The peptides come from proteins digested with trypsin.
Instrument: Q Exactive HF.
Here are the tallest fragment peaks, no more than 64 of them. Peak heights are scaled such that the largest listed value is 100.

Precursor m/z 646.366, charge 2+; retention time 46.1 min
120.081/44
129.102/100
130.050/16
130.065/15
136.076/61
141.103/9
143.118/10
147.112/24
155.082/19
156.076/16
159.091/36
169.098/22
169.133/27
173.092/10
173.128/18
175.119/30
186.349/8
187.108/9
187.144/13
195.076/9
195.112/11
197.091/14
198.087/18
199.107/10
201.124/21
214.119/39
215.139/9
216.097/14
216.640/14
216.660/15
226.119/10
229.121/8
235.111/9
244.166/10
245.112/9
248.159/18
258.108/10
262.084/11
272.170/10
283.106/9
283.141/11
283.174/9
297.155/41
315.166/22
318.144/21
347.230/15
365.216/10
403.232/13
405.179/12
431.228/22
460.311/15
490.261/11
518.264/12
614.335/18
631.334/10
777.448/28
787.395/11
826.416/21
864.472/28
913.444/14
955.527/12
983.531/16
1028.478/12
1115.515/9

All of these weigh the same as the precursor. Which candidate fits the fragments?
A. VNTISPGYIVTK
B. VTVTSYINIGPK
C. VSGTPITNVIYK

A: VNTISPGYIVTK.

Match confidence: confident, 99%
Interpreted peaks: 147.112 y1, 248.159 y2, 347.230 y3, 460.311 y4, 777.448 y7, 864.472 y8, 214.119 b2, 315.166 b3, 129.102 y1-H2O, 197.091 b2-NH3, 297.155 b3-H2O, 318.144 int PGY, 405.179 int SPGY, 431.228 int PGYI, 136.076 immonium Y